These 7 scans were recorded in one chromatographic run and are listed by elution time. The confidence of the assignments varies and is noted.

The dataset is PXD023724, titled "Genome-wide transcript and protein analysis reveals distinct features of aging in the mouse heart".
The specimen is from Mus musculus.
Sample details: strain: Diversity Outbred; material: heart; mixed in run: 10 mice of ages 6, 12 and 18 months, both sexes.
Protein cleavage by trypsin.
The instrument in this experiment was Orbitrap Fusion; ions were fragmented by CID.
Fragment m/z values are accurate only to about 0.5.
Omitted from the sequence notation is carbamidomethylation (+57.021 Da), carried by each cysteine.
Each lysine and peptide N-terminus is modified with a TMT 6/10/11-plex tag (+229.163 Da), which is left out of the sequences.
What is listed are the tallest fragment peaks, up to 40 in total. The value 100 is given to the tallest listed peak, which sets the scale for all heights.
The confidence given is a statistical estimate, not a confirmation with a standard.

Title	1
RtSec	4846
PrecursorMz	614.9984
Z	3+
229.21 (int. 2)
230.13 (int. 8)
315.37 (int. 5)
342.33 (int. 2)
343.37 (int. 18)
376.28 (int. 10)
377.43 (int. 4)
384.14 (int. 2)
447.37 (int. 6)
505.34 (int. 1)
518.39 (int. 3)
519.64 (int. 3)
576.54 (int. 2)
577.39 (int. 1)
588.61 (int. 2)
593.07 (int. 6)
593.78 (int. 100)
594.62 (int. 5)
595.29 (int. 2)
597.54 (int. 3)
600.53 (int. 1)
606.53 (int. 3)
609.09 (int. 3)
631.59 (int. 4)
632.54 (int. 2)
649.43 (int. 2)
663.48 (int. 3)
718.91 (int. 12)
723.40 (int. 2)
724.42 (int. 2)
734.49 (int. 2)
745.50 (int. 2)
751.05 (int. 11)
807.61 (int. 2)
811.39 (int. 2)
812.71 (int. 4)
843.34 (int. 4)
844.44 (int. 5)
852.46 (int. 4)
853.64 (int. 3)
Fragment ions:
mz,ion
376.28,y(1)+ +K
447.37,y(2)+ +A
518.39,y(3)+ +A
631.59,y(4)+ +L
751.05,y(12)++
343.37,b(1)+ +L
663.48,b(10)++
315.37,a(1)+
632.54,y(4)+ M+1
Peptide call: LPMGM[Oxidation]TAENLAAK + a sodium ion in place of a proton (+21.982 Da) (site open) (tentative); or LPM[Oxidation]GMTAENLAAK and a sodium ion in place of a proton (+21.982 Da), position not fixed by the fragments (tentative)
The peaks do not settle the modification site.
Organism: Mus musculus; Neutral mass: 1841.973 Da

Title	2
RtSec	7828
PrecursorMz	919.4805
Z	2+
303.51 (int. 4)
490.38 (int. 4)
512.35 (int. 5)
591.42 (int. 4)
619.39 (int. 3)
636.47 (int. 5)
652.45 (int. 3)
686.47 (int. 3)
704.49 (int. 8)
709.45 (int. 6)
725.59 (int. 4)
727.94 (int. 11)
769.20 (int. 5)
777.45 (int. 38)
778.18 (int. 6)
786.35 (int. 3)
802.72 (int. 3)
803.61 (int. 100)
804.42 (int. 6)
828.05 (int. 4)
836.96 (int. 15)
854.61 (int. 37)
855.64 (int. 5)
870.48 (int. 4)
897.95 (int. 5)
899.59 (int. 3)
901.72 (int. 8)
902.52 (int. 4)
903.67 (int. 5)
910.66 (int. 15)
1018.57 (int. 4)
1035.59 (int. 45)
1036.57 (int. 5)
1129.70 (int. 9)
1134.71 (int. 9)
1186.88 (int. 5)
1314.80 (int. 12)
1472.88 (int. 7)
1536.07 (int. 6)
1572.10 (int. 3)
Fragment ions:
mz,ion
652.45,y(6)+
709.45,y(7)+ +G
1035.59,y(10)+ +DPN
1134.71,y(11)+ +V
490.38,b(2)+ +IM[Oxidation]
591.42,b(3)+ +T
704.49,b(4)+ +L
803.61,b(5)+ +V
1129.70,b(8)+ +DPN
1186.88,b(9)+ +G
1314.80,b(10)+ +Q
1472.88,b(12)+ +GT
1572.10,b(13)+ +V
903.67,y(9)-NH3+
1018.57,y(10)-NH3+
686.47,b(4)-H2O+
910.66,p-H2O++
804.42,b(5)+ M+1
1036.57,y(10)+ M+1
Peptide call: IM[Oxidation]TLVDPNGQGTVTF (confident)
Chemical formula: C78[13C]4H133N18[15N]O26S; Calculated monoisotopic mass: 1836.9494 Da; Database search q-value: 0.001; Organism: Mus musculus; Neutral mass: 1836.946 Da

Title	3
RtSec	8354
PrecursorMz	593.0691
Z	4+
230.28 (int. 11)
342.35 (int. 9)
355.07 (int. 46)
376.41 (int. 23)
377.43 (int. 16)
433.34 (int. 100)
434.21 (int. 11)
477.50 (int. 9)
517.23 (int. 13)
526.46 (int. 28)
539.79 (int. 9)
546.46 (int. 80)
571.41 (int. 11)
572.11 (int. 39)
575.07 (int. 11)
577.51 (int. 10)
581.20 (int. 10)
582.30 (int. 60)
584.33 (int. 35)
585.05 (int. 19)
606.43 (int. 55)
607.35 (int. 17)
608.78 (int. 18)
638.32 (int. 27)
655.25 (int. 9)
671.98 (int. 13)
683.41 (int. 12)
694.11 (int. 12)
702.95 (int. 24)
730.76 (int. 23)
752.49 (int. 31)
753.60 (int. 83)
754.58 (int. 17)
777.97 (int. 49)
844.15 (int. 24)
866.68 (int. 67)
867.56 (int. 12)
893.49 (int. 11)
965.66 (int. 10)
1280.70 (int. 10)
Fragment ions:
mz,ion
376.41,y(1)+ +K
433.34,y(2)+ +G
546.46,y(3)+ +I
683.41,y(4)+ +H
342.35,y(4)++
526.46,y(8)++
584.33,y(9)++ +D
702.95,y(11)++ +E[Cation:Ca]A
752.49,y(12)++ +V
539.79,y(13)+++ +I
606.43,b(4)+
753.60,b(5)+ +F
866.68,b(6)+ +I
965.66,b(7)+ +V
844.15,b(14)++
575.07,y(9)-H2O++
694.11,y(11)-H2O++
434.21,y(2)+ M+1
607.35,b(4)+ M+1
754.58,b(5)+ M+1
867.56,b(6)+ M+1
Peptide call: AFTGFIVEADTPGIHIGK, carrying a calcium ion in place of two protons (+37.947 Da) at an undetermined site (fairly confident)
Organism: Mus musculus; Neutral mass: 2368.247 Da

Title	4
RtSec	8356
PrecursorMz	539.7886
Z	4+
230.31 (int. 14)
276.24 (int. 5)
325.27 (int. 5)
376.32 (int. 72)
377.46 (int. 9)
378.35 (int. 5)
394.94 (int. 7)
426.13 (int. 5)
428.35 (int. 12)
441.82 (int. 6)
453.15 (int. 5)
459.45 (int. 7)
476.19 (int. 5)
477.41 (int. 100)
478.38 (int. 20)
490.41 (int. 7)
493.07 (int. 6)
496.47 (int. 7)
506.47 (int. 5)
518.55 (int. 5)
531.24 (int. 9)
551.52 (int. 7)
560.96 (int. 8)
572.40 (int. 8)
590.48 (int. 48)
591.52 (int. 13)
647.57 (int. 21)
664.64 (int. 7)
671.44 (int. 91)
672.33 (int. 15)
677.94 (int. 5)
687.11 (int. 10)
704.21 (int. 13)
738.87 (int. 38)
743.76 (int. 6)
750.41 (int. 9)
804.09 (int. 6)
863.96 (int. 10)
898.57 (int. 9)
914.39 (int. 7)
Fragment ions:
mz,ion
376.32,y(1)+ +K
477.41,y(2)+ +T
590.48,y(3)+ +L
750.41,y(4)+ +C
687.11,y(9)++
428.35,b(2)+ +VV
671.44,b(4)+ +NE
898.57,b(6)+ +IN
506.47,b(7)++ +I
647.57,b(9)++ +E[Cation:Ca]D
704.21,b(10)++ +L
459.45,y(2)-H2O+
572.40,y(3)-H2O+
677.94,y(9)-H2O++
377.46,y(1)+ M+1
478.38,y(2)+ M+1
591.52,y(3)+ M+1
672.33,b(4)+ M+1
Peptide call: VVNEINIEDLCLTK and a calcium ion in place of two protons (+37.947 Da), position not fixed by the fragments (fairly confident)
Organism: Mus musculus; Neutral mass: 2155.125 Da

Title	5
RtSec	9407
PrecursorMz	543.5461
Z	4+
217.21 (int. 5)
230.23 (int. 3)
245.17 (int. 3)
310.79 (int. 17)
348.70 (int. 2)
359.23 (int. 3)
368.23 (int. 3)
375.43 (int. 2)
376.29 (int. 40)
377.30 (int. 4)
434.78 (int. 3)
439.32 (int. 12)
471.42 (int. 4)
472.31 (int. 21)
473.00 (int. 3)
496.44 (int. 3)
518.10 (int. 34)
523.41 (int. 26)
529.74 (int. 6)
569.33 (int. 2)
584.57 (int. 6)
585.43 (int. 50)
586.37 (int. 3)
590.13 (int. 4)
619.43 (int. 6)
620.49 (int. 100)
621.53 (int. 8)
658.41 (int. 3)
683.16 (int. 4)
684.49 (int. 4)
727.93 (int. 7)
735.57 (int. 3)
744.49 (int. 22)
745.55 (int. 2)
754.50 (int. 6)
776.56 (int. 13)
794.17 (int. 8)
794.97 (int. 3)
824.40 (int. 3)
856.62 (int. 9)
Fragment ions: no assignments
Peptide call: unidentified
Neutral mass: 2170.155 Da

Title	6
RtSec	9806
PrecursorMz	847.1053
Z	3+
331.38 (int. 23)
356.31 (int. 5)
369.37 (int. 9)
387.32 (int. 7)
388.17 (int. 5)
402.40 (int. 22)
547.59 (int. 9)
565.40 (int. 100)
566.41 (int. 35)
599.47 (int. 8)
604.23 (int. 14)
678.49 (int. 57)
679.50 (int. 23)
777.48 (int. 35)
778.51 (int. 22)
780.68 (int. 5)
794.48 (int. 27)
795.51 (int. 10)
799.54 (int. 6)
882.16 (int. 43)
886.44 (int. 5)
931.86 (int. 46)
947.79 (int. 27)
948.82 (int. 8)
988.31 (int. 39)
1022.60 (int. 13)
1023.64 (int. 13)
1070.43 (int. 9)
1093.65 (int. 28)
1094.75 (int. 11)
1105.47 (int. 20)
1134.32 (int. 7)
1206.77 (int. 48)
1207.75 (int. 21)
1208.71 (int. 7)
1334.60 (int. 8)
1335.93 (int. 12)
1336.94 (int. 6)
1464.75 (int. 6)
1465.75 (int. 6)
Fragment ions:
mz,ion
402.40,y(4)+
565.40,y(5)+ +Y
678.49,y(6)+ +I
947.79,y(9)+ +VAV
794.48,b(5)+
1022.60,b(7)+ +PM
1093.65,b(8)+ +A
547.59,b(8)++
1206.77,b(9)+ +I
1335.93,b(10)+ +E
1464.75,b(11)+ +E
882.16,b(14)++ +QVA
931.86,b(15)++ +V
988.31,b(16)++ +I
1105.47,b(18)++ +YA
331.38,y(3)+ or a(1)+
777.48,y(7)+ or b(5)-NH3+
566.41,y(5)+ M+1
795.51,b(5)+ M+1
948.82,y(9)+ M+1
1094.75,b(8)+ M+1
1207.75,b(9)+ M+1
1336.94,b(10)+ M+1
1465.75,b(11)+ M+1
Peptide call: Q[Deamidated]GQYSPMAIEEQVAVIYAGVR (fairly confident); or QGQ[Deamidated]YSPMAIEEQVAVIYAGVR (doubtful)
The peaks do not settle the modification site.
Chemical formula: C110[13C]4H180N27[15N]O35S; Calculated monoisotopic mass: 2538.2991 Da; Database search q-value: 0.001; Organism: Mus musculus; Neutral mass: 2538.294 Da

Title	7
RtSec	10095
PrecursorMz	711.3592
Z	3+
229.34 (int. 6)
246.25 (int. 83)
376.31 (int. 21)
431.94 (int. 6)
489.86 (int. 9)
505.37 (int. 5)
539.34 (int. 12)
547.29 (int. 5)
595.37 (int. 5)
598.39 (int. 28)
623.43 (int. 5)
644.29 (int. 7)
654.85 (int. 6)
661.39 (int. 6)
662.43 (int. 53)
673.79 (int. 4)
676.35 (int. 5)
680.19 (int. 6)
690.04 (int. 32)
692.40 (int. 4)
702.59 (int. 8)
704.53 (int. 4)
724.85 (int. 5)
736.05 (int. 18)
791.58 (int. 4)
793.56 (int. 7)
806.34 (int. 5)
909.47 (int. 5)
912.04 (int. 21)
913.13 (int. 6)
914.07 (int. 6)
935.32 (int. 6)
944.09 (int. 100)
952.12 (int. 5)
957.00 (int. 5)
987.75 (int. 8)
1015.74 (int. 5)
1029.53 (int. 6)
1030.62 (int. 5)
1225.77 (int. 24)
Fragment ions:
mz,ion
246.25,y(2)+ +AR
736.05,y(12)++
662.43,b(4)+
661.39,b(10)++
944.09,b(14)++
Peptide call: LM[Oxidation]GDLGQLTFLEWDAR, carrying a sodium ion in place of a proton (+21.982 Da) at an undetermined site (tentative)
Neutral mass: 2131.056 Da